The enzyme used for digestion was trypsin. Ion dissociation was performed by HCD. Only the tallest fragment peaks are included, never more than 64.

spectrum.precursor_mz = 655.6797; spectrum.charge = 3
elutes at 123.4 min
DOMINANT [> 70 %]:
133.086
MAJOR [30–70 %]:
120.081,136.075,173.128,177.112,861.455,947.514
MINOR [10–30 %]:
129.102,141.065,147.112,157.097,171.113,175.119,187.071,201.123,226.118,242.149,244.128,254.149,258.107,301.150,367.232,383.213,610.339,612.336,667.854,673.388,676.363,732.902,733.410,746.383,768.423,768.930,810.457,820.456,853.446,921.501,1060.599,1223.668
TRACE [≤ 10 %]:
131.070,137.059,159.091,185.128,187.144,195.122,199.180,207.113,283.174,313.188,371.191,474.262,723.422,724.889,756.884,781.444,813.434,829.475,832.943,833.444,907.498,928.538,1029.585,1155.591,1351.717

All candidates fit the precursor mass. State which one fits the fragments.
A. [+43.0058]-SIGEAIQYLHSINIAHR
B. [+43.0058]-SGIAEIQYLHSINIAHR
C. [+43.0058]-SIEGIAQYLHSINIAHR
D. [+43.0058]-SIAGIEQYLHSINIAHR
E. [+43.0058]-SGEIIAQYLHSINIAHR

A - [+43.0058]-SIGEAIQYLHSINIAHR.

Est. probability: 0.99
Fragment matches: 861.455 y15++; 947.514 y8; 136.075 Y immonium; 810.457 y7; 175.119 y1; 226.118 b2-H2O; 768.930 y13++ isotope; 733.410 y12++ isotope; 610.339 y5; 1223.668 y10; 258.107 internal-GEA; 768.423 y13++; 667.854 y11-NH3++; 301.150 b3; 1060.599 y9; 244.128 b2; 732.902 y12++; 383.213 y3; 612.336 y10++; 676.363 y11++; 833.444 y14++ isotope; 474.262 y8++; 832.943 y14++; 723.422 y6; 313.188 internal-AIQ; 1351.717 y11; 371.191 internal-IGEA